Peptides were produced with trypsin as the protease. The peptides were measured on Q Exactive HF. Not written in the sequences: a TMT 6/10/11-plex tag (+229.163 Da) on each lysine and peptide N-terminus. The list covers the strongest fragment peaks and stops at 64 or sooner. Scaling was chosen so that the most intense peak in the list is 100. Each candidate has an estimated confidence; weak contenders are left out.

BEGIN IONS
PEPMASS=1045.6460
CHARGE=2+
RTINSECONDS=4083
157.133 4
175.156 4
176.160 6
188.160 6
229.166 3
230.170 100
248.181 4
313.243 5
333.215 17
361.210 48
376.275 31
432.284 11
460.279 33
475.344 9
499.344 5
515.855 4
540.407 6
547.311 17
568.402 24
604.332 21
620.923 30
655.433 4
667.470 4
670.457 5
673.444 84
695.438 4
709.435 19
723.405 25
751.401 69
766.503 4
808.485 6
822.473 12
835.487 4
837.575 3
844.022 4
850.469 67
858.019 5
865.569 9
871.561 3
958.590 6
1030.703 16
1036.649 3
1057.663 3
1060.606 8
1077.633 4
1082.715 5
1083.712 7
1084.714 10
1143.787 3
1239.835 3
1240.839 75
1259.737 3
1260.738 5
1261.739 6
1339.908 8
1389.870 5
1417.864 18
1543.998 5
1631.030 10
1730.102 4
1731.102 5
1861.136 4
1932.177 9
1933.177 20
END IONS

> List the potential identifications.
- MVSGFVPLKPTVK [very high, 99%]

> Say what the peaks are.
- intact tag, 230.170
- y4, 673.444
- y7, 1240.839
- b5, 751.401
- b6, 850.469
- b1, 361.210
- b2, 460.279
- y1, 376.275
- y7^2, 620.923
- a5, 723.405
- int. PLK, 568.402
- b4, 604.332
- b9^2, 709.435
- b9, 1417.864
- a1, 333.215
- b3, 547.311
- y5, 1030.703
- a6, 822.473
- a2, 432.284
- y11, 1631.030
- int. PLKPTV, 865.569
- y2, 475.344
- y8, 1339.908
- b8, 1060.606
- b11^2, 808.485
- a9, 1389.870
- y12 M+1, 1731.102
- y10, 1543.998
- y8^2, 670.457
- b12^2, 858.019
- y4-H2O, 655.433
- y12, 1730.102
- int. PLKPT, 766.503
- int. VPLK, 667.470
- prec-H2O^2, 1036.649
- y6, 1143.787

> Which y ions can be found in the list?
y1, y2, y4, y5, y6, y7, y8, y10, y11 and y12.

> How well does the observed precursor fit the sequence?
theoretical_mz=1045.6544; error=-8.0 ppm.

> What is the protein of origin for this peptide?
Alpha-2-macroglobulin (A2M, F6RI47), residues 1387 to 1399.